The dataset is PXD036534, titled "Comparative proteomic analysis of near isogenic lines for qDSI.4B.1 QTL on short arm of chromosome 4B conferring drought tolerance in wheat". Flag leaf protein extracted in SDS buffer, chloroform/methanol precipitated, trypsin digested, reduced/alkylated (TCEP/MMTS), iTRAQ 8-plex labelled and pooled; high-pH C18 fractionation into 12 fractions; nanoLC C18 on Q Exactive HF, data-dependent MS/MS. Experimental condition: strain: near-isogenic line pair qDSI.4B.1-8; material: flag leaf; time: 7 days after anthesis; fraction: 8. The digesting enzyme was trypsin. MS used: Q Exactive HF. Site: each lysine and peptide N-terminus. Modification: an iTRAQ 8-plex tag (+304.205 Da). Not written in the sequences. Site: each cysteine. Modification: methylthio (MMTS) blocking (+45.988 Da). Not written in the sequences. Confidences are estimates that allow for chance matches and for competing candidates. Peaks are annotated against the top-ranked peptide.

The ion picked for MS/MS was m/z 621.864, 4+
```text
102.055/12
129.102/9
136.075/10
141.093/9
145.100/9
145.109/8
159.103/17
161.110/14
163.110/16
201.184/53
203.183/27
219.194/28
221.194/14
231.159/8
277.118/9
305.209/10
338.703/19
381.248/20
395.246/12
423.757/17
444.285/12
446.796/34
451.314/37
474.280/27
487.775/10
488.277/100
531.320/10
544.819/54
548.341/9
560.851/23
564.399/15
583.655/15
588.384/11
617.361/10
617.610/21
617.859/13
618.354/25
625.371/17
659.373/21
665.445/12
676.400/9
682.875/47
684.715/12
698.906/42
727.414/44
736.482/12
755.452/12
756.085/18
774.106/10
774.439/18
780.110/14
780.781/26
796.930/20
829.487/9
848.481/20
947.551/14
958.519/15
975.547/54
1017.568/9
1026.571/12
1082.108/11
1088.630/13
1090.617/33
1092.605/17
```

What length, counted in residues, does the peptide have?
The peptide has 16 residues.

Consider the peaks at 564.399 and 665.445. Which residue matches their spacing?
gap=101.046; residue=threonine (T); residue mass=101.048

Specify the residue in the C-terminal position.
Lysine, symbol K.

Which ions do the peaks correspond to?
102.055 -> immonium E | 231.159 -> b1^2 | 277.118 -> internal-FE | 305.209 -> tag ion | 338.703 -> b3^2 | 395.246 -> b4^2 | 423.757 -> b5^2 | 446.796 -> y5^2 | 451.314 -> y1 | 488.277 -> b6^2 | 531.320 -> b2-NH3 | 544.819 -> b7^2 | 548.341 -> b2 | 560.851 -> y7^2 | 564.399 -> y2 | 583.655 -> b12^3 | 617.361 -> precursor-H2O^4 | 617.610 -> precursor-NH3^4 | 617.859 -> precursor-NH3^4 13C | 618.354 -> b8^2 | 625.371 -> y8^2 | 659.373 -> b3-NH3 | 665.445 -> y3 | 676.400 -> b3 | 682.875 -> b9^2 | 698.906 -> y9^2 | 736.482 -> y4 | 755.452 -> y10^2 | 796.930 -> b11^2 | 829.487 -> b5-NH3 | 848.481 -> y12^2 | 947.551 -> a6 | 958.519 -> b6-NH3 | 975.547 -> b6 | 1017.568 -> b15^2 | 1088.630 -> b7

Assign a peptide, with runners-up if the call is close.
RSQLGEIFELDRATLK
Match confidence: 0.99